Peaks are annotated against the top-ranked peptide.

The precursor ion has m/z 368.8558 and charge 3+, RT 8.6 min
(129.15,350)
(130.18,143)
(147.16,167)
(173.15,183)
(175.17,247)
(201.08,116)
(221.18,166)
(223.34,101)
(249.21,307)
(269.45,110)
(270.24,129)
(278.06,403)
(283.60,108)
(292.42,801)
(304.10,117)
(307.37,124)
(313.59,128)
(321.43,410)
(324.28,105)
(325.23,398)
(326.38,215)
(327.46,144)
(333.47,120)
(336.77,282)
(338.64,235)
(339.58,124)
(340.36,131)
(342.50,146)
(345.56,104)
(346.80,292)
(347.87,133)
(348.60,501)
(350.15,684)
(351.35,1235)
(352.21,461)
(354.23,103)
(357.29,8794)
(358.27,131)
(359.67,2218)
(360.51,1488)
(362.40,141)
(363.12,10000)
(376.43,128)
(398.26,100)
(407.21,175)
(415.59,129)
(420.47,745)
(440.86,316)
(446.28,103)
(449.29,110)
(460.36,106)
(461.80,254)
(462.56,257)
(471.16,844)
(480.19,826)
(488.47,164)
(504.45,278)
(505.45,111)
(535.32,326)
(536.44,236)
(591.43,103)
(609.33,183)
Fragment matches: parent-18^3+ at 363.12, b8-18^2+ or b8-17^2+ at 471.16, b5-18^2+ at 292.42, y7^2+ at 420.47, b3-17 at 350.15, y5^2+ at 321.43, y4 at 504.45, y4 iso1 at 505.45
Call: QHTPHQTQK
Match probability: 0.99
Also possible: none found
Modified residues: none | Molecular formula: C46H73N17O15 | Calculated mass: 1103.5472 Da | Bond coverage: 3 of 8 | Observed mass: 1103.546 Da | Order not shown by the fragments: Q1-H2, T3-P4, Q6-K9

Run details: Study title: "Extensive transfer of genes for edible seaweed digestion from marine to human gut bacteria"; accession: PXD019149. Organism(s): Bacteroides thetaiotaomicron. Sample conditions: strain: 3731. Protein cleavage by trypsin. Run on LTQ Orbitrap Classic, fragmented with CID. Fragments were measured at unit resolution, so match them within 0.5 m/z.